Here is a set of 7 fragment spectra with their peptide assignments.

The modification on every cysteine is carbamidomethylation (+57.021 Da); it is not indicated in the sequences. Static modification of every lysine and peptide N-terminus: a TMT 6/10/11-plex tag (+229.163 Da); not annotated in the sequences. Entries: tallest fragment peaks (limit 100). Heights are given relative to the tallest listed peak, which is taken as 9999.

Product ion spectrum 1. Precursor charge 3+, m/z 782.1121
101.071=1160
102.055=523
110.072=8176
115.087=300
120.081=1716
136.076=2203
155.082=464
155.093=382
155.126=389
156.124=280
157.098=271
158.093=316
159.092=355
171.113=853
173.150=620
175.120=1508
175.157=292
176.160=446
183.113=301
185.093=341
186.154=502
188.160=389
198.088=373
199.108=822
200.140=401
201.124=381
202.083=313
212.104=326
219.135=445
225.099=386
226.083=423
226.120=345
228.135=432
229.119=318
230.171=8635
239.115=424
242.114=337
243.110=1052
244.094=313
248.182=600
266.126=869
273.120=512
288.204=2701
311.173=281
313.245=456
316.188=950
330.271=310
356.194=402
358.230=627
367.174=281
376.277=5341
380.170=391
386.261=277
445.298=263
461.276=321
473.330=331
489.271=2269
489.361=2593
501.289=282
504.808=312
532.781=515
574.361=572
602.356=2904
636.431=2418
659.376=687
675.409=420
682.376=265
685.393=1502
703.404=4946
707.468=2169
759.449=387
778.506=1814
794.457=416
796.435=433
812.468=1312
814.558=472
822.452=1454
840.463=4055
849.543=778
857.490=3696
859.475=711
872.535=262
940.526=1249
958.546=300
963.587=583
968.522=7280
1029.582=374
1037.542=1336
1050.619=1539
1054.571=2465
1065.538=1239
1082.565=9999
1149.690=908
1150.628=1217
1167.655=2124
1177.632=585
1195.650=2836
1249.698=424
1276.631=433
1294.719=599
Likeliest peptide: GAMITHQNIVSNAAAFLK
Match confidence: 99%
Other candidates: -
Mods: only the fixed ones
Formula: C99[13C]8H176N26[15N]2O28S
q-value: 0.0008
From protein: Long-chain-fatty-acid--CoA ligase 5 (ACSL5, Q9ULC5)
What each peak is:
imm Q: 101.07
imm H: 110.07
imm F: 120.08
int. NI-CO: 200.14
int. SN: 202.08
int. NI: 228.14
cleaved tag: 230.17
int. TH: 239.12
int. QN: 243.11
int. HQ: 266.13
int. SNA: 273.12
int. QNI: 356.19
b2: 358.23
int. THQ: 367.17
y1: 376.28
int. HQN: 380.17
a3: 461.28
b3: 489.27
y2: 489.36
b8-H2O^2: 532.78
a4: 574.36
b4: 602.36
y3: 636.43
a5: 675.41
b11-H2O^2: 682.38
b5-H2O: 685.39
b5: 703.40
y4: 707.47
y5: 778.51
y13-H2O^2: 812.47
b6-H2O: 822.45
b6: 840.46
y6: 849.54
a7: 940.53
y7: 963.59
b7: 968.52
y17^2: 1029.58
y8: 1050.62
a8: 1054.57
b8-NH3: 1065.54
b8: 1082.57
y9: 1149.69
a9: 1167.66
b9-H2O: 1177.63
b9: 1195.65
b10: 1294.72

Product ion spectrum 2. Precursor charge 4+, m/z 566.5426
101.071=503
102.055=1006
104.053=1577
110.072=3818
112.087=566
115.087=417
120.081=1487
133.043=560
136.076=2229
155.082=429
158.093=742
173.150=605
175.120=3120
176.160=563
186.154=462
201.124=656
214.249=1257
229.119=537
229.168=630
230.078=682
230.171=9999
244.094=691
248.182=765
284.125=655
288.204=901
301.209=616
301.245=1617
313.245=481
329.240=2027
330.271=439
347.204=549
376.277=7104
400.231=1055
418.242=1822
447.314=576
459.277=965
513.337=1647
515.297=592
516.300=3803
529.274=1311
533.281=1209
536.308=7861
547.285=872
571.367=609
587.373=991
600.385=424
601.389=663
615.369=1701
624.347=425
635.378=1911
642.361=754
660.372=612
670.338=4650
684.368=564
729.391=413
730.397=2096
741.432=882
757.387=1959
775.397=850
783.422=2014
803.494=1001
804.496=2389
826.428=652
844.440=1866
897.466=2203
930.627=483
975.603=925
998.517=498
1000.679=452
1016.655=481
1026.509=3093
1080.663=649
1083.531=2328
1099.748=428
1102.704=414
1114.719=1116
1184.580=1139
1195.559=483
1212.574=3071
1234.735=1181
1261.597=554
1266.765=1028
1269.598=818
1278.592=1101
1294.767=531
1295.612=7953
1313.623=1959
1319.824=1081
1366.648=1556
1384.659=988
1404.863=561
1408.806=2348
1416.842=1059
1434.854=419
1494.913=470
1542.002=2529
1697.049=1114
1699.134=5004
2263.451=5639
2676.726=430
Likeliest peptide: SSEHINEGETAMLVCK
Match confidence: 99%
Other candidates: -
Mods: only the fixed ones
Formula: C89[13C]8H161N23[15N]2O32S2
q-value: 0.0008
From protein: Basigin (BSG, P35613)
What each peak is:
imm E: 102.06
imm M: 104.05
imm H: 110.07
imm C(cam): 133.04
cleaved tag: 230.17
y1: 376.28
b3: 533.28
y2: 536.31
y3: 635.38
b4: 670.34
b5: 783.42
b6: 897.47
a7: 998.52
b7: 1026.51
b8: 1083.53
a9: 1184.58
b9: 1212.57
b10-H2O: 1295.61
b10: 1313.62
b11-H2O: 1366.65
b11: 1384.66

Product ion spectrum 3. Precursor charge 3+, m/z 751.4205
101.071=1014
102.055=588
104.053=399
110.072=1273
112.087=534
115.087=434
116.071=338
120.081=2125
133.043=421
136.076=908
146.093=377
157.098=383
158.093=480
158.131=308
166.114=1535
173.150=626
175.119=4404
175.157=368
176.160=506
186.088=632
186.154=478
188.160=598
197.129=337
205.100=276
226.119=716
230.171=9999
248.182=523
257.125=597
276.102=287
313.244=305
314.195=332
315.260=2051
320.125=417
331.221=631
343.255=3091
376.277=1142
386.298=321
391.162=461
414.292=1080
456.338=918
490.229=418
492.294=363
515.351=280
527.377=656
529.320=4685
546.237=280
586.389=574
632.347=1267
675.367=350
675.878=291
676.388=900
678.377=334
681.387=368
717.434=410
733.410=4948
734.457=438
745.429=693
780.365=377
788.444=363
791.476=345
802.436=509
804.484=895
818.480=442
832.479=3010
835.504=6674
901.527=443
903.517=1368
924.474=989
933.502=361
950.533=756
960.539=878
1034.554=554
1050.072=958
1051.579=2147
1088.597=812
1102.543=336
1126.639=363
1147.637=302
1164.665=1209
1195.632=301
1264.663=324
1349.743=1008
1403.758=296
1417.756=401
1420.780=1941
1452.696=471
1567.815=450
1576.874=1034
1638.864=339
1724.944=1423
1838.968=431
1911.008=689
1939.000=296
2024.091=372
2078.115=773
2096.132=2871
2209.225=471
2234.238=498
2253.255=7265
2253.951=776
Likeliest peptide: LADFGVAGQLTDTMAKR
Match confidence: 99%
Other candidates: -
Mods: only the fixed ones
Formula: C93[13C]8H168N24[15N]2O29S
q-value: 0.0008
What each peak is:
imm Q: 101.07
imm M: 104.05
imm R-NH3: 112.09
imm F: 120.08
int. GV: 157.10
y1-NH3: 158.09
y1: 175.12
int. GQ: 186.09
cleaved tag: 230.17
int. AGQ: 257.13
a1: 315.26
int. DFG: 320.13
b1: 343.26
a2: 386.30
int. ADFG: 391.16
b2: 414.29
y2-NH3: 515.35
b3: 529.32
y3-NH3: 586.39
b4: 676.39
y4-NH3: 717.43
b5: 733.41
y4: 734.46
a6: 804.48
y5-NH3: 818.48
b6: 832.48
y5: 835.50
b7: 903.52
y6-NH3: 933.50
y6: 950.53
b8: 960.54
y7-NH3: 1034.55
y7: 1051.58
b9: 1088.60
y8-NH3: 1147.64
y8: 1164.67
y10: 1349.74
y11-NH3: 1403.76
b12: 1417.76
y11: 1420.78
y13: 1576.87
y15: 1838.97

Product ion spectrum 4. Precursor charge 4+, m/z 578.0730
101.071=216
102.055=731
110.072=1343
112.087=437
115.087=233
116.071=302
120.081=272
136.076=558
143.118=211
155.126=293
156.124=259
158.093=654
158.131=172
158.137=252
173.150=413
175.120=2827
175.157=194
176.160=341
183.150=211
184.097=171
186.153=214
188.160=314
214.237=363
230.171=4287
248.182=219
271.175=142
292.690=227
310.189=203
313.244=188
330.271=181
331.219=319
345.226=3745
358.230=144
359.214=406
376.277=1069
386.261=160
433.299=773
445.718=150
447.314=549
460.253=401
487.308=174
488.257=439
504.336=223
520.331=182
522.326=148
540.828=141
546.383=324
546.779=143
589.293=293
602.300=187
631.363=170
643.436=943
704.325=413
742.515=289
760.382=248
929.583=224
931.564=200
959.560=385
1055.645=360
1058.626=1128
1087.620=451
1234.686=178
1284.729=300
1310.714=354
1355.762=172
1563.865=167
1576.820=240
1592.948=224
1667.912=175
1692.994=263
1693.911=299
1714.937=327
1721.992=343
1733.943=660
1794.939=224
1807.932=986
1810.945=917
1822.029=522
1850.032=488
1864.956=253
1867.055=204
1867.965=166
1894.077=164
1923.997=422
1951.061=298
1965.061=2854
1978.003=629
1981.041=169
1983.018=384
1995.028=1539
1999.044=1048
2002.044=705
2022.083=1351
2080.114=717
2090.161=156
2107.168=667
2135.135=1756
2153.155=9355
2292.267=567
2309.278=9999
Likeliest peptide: EENKQFKEEDGLR
Match confidence: 99%
Other candidates: -
Mods: only the fixed ones
Formula: C92[13C]12H168N23[15N]3O32
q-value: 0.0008
From protein: Vesicle-associated membrane protein-associated protein B/C (VAPB, O95292)
What each peak is:
imm Q: 101.07
imm E: 102.06
imm R-NH3: 112.09
imm F: 120.08
y1-NH3: 158.09
y1: 175.12
cleaved tag: 230.17
y2-NH3: 271.18
a1: 331.22
y3: 345.23
b1: 359.21
y4: 460.25
b2: 488.26
y5: 589.29
b3: 602.30
a4: 931.56
b4: 959.56
b5: 1087.62
b6: 1234.69
y11: 1822.03
b9: 1850.03
y12: 1951.06
b10: 1965.06
b11: 2022.08
prec: 2309.28

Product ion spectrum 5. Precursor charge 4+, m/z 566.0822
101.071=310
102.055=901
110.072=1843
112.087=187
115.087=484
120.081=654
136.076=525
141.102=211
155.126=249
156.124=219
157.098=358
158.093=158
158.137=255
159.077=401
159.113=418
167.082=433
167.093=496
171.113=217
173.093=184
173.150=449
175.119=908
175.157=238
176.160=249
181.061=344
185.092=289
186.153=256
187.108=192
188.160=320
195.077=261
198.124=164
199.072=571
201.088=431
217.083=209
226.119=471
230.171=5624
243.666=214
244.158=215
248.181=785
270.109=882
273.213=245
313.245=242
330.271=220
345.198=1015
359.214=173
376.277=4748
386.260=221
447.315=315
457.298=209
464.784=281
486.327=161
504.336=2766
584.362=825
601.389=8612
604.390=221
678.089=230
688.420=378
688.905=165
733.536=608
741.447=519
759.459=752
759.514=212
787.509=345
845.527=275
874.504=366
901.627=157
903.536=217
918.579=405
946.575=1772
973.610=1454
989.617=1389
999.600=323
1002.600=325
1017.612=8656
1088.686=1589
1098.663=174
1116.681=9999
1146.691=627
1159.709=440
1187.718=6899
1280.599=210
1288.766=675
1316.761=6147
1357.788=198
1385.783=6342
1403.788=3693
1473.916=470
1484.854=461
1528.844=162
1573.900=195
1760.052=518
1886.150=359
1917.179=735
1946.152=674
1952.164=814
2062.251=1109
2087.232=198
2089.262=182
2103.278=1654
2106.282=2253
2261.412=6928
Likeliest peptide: KNGSTAVAESVASPQK
Match confidence: 99%
Other candidates: -
Mods: only the fixed ones
Formula: C89[13C]12H172N23[15N]3O31
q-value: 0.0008
From protein: TP53-binding protein 1 (TP53BP1, Q12888)
What each peak is:
imm Q: 101.07
imm E: 102.06
int. SP-CO: 157.10
int. AS: 159.08
int. SV-CO: 159.11
int. SP-H2O: 167.08
int. AV: 171.11
int. TA: 173.09
int. SP: 185.09
int. SV: 187.11
int. PQ-CO: 198.12
int. ES-H2O: 199.07
int. AE: 201.09
int. ES: 217.08
int. PQ: 226.12
cleaved tag: 230.17
y2-NH3^2: 244.16
y1: 376.28
b5-H2O^2: 464.78
y2-H2O: 486.33
y2: 504.34
y3-NH3: 584.36
y3: 601.39
y4: 688.42
y5-H2O: 741.45
y5: 759.46
b4: 845.53
a5: 918.58
b5: 946.58
a6: 989.62
b6-H2O: 999.60
b6: 1017.61
a7: 1088.69
b7-H2O: 1098.66
b7: 1116.68
b8: 1187.72
a9: 1288.77
b9: 1316.76
b10-H2O: 1385.78
b10: 1403.79
b11-H2O: 1484.85
b12: 1573.90

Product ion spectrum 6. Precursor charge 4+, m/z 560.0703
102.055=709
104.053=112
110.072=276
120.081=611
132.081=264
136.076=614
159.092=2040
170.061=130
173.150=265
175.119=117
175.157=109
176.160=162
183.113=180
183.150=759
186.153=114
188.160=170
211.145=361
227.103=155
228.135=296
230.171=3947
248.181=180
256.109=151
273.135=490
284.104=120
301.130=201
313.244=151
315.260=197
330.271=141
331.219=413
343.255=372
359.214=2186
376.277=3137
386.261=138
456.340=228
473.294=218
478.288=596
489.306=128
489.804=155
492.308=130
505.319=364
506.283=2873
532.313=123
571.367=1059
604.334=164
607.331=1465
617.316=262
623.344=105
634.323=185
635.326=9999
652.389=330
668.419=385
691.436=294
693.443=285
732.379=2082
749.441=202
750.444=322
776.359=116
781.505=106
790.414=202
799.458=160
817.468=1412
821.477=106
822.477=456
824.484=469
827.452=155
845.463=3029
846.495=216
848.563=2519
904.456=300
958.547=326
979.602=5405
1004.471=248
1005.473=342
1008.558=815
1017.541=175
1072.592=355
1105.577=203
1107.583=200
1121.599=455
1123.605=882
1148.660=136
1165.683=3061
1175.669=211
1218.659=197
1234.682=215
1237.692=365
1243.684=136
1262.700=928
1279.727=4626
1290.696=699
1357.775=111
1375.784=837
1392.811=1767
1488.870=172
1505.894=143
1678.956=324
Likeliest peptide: EFEPLLNWMKDK
Match confidence: 99%
Other candidates: -
Mods: only the fixed ones
Formula: C96[13C]12H168N19[15N]3O26S
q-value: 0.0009
From protein: Endoplasmin (HSP90B1, P14625)
What each peak is:
imm E: 102.06
imm M: 104.05
imm F: 120.08
imm W: 159.09
int. PL-CO: 183.15
int. PL: 211.15
int. EP: 227.10
int. LN: 228.14
cleaved tag: 230.17
int. NW-CO: 273.14
int. NW: 301.13
a1: 331.22
b1: 359.21
y1: 376.28
y2-H2O: 473.29
a2: 478.29
int. MK: 489.31
b2: 506.28
int. MKD: 604.33
a3: 607.33
b3-H2O: 617.32
b3: 635.33
b4: 732.38
int. WMKD: 790.41
a5: 817.47
b5-H2O: 827.45
b5: 845.46
y3: 848.56
b6: 958.55
y4: 979.60
b7: 1072.59
y5-NH3: 1148.66
y5: 1165.68
y6-NH3: 1262.70
y6: 1279.73
y7-NH3: 1375.78
y7: 1392.81
y8-NH3: 1488.87
y8: 1505.89

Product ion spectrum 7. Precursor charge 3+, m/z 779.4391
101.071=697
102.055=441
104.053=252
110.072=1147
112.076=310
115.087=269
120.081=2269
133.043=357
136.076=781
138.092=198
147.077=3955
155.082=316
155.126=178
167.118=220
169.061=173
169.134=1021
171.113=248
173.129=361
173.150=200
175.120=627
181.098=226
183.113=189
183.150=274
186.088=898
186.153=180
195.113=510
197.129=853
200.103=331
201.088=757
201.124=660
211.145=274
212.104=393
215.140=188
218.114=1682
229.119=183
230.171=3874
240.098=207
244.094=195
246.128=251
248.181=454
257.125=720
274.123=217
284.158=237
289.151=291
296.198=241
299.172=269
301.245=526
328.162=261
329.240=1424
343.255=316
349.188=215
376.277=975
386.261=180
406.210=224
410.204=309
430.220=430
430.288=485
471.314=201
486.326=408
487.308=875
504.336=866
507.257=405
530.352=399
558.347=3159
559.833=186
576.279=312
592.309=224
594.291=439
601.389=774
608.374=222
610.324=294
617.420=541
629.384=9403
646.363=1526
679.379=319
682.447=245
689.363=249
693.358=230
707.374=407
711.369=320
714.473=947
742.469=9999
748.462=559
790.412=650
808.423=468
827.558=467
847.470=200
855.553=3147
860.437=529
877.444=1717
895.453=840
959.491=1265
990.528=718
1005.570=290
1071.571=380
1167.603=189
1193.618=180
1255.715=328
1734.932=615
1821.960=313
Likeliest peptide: VTGAALIPPPGGTSLTSLGQAAQ
Match confidence: 90%
Other candidates: -
Mods: only the fixed ones
Formula: C100[13C]4H175N26[15N]O33
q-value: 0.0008
From protein: NADH dehydrogenase [ubiquinone] 1 alpha subcomplex assembly factor 3 (NDUFAF3, Q9BU61)
What each peak is:
imm Q: 101.07
y1: 147.08
int. PG: 155.08
int. PP-CO: 167.12
int. LG: 171.11
int. SL-CO: 173.13
int. SL-H2O: 183.11
int. IP-CO: 183.15
int. GQ: 186.09
int. PP: 195.11
int. LT-H2O: 197.13
y2-H2O: 200.10
y2-NH3: 201.09
int. SL: 201.12
int. IP: 211.15
int. PGG: 212.10
int. LT: 215.14
y2: 218.11
cleaved tag: 230.17
int. GQA: 257.13
y3: 289.15
int. LGQ: 299.17
a1: 301.25
int. GQAA: 328.16
b1: 329.24
int. PPPG: 349.19
int. PPPGG: 406.21
int. PPGGT: 410.20
b2: 430.29
b3: 487.31
int. PPPGGT: 507.26
a4: 530.35
b4: 558.35
a5: 601.39
b5: 629.38
a6: 714.47
b6: 742.47
a7: 827.56
b7: 855.55

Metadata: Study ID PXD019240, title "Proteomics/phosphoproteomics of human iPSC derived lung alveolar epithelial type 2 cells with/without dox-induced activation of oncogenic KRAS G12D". Species sampled: Homo sapiens. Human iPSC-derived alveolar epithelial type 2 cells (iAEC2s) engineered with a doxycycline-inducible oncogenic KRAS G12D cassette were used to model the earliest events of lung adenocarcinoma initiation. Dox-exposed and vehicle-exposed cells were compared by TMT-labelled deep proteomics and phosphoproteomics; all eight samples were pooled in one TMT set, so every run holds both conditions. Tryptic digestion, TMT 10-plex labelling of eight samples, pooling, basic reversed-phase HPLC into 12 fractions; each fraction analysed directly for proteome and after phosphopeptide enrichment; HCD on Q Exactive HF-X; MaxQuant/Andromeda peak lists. Proteins were digested with trypsin. The instrument in this experiment was Q Exactive HF-X. Peaks come from MaxQuant's processed lists, in which most multiply charged fragments are given as 1+.